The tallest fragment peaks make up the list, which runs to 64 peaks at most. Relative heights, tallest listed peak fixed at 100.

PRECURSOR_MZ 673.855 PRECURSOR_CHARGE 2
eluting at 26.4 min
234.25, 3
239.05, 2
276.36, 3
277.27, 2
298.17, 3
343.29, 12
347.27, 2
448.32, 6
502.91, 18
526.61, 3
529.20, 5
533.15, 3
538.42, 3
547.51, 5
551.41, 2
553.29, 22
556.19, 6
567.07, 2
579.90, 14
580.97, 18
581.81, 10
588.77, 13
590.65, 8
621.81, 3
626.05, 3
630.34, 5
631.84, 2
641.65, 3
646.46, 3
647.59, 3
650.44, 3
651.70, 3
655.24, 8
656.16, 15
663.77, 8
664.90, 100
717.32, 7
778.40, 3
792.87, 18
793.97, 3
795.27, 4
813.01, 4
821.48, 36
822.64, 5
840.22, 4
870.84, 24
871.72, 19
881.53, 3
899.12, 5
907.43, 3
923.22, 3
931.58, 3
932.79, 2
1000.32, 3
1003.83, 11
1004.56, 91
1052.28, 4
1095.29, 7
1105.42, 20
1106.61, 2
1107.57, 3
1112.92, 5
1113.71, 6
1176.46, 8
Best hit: GIATPEQAMTISK (confidence 99%)
PTMs: none
Elemental formula: C57H99N15O20S
Theoretical neutral mass: 1345.6912 Da
Intensity explained: 51%
Bonds covered: 9 of 12
Source protein: Tryptophan synthase alpha chain (trpA, A0ABY6HCB2)
Location: 214-226
Protein's organism: Acetobacterium wieringae
Order taken from the database: G1-I2, A8-M9, S12-K13
Explained peaks: parent-H2O^2 664.90; y9 1004.56; y10^2 553.29; y10 1105.42; y9^2 502.91; y11-H2O^2 579.90; y11^2 588.77; b4 343.29; b11 1113.71; y4 448.32; y8 907.43; y7 778.40; y2 234.25; b9-H2O 881.53; y6 650.44; y10 M+1 1106.61; y3 347.27; b6-H2O 551.41

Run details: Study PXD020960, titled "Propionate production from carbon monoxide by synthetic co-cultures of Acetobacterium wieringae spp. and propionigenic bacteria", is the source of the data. The study's record names Acetobacterium wieringae and Anaerotignum neopropionicum DSM 3847. Sample conditions: strain: Acetobacterium wieringae strain JM + Anaerotignum neopropionicum DSM 3847; material: cell pellet; treatment: carbon monoxide with 20 mM acetate; medium: basal medium with 1 mM formate, 0.1 g/L yeast extract, 20 mM acetate, CO/N2/CO2 (50:30:20) headspace; time: day 15; extract: SDS lysate, in-gel trypsin digest; fraction: gel slice 3. Digestion protease: trypsin. Mass spectrometer LTQ Orbitrap, fragmentation CID. Fragment m/z values are accurate only to about 0.5.